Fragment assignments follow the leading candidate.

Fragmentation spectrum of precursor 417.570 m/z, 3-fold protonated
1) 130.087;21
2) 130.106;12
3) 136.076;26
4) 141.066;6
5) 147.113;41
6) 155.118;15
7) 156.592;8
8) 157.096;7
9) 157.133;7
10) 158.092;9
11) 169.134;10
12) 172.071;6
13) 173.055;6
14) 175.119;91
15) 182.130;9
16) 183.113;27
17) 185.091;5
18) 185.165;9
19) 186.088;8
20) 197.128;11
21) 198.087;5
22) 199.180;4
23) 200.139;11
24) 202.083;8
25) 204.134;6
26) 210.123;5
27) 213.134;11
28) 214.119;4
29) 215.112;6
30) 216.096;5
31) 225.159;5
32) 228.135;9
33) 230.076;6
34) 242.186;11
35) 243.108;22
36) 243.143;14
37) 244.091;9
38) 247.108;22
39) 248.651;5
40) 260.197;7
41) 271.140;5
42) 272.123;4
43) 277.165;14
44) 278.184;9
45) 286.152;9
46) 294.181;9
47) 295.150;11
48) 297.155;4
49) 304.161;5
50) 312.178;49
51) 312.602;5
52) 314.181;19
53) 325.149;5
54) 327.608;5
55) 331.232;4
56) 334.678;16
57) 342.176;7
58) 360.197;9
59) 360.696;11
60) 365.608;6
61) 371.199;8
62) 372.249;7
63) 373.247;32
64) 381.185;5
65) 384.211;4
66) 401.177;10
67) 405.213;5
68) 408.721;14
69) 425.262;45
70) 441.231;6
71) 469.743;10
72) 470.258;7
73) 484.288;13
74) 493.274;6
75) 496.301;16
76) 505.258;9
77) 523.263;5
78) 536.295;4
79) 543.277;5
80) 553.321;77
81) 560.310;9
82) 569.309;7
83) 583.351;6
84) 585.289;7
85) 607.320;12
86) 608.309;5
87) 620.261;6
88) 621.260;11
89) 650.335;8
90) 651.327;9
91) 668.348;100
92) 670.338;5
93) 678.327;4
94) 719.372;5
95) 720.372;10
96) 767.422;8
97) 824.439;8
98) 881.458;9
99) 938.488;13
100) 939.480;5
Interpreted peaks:
175.119: y1 +R
312.178: y2 +H
156.592: y2++
425.262: y3 +I
213.134: y3++
496.301: y4 +A
248.651: y4++
553.321: y5 +G
277.165: y5++
668.348: y6 +D
334.678: y6++
767.422: y7 +V
384.211: y7++
824.439: y8 +G
881.458: y9 +G
441.231: y9++
938.488: y10 +G
469.743: y10++
505.258: y11++ +A
569.309: y12++ +K
242.186: b2 +LK
484.288: b6
583.351: b7 +V
470.258: b11++
158.092: y1-NH3
295.150: y2-NH3
536.295: y5-NH3
650.335: y6-H2O
651.327: y6-NH3
560.310: y12-H2O++
225.159: b2-NH3
405.213: b10-NH3++
157.096: GV internal
172.071: GGG internal
173.055: DG internal
186.088: AGG internal
200.139: KA internal
214.119: GGV internal
243.108: AGGG internal
244.091: DGA internal
271.140: GGGV internal
272.123: GVD internal
314.181: KAGG internal
Match: LKAGGGVDGAIHR, high, 99%
Mods: none
Chemical formula: C53H91N19O16
Cleavages seen: 12 of 12
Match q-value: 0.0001
Precursor neutral mass: 1249.688 Da
Order taken from the database: none

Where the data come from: The sample was taken from Bombyx mori. The digest was prepared with trypsin. Mass spectrometer Orbitrap Exploris 480, fragmentation HCD.